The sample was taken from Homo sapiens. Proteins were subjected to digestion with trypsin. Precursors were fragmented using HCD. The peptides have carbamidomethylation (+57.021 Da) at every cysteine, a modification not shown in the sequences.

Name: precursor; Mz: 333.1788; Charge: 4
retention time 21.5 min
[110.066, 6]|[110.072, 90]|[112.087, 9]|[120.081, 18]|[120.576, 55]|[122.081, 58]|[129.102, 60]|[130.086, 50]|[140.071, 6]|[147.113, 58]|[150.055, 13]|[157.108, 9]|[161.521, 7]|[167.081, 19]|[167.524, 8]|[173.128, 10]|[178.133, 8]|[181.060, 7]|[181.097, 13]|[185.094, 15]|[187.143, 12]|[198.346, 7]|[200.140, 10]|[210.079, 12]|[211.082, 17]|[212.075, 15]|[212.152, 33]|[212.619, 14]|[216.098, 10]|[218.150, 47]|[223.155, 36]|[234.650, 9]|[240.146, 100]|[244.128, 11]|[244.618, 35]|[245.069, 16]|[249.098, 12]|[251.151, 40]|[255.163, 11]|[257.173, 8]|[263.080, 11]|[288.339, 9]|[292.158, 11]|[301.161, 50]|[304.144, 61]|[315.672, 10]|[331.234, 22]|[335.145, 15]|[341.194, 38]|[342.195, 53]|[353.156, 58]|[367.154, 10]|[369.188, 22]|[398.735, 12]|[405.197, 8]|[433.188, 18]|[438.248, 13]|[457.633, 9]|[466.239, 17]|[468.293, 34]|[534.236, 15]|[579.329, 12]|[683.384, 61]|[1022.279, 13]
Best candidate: RM[Oxidation]ETISQHIAK (confidence 0.99)
Elemental formula: C55H96N18O18S; Calculated mass: 1328.6871 Da; Precursor mass error: -0.7 ppm; Intensity explained: 54%; Cleavages seen: 8 of 10; Source protein: Globoside alpha-1,3-N-acetylgalactosaminyltransferase 1 (GBGT1, Q8N5D6); Residues the ladder does not order: R1-M2, S6-Q7
Peak assignments: [(110.072, "H immonium"), (112.087, "R-NH3 immonium"), (129.102, "y1-H2O"), (130.086, "y1-NH3"), (147.113, "y1"), (200.140, "y2-H2O"), (218.150, "y2"), (234.650, "y4++"), (240.146, "b2-CH4SO"), (304.144, "b2"), (331.234, "y3"), (335.145, "internal SQH-H2O"), (342.195, "y6++"), (353.156, "internal SQH"), (369.188, "b3-CH4SO"), (398.735, "y7++"), (433.188, "b3"), (466.239, "internal ISQH"), (468.293, "y4"), (534.236, "b4"), (579.329, "y5-NH3"), (683.384, "y6")]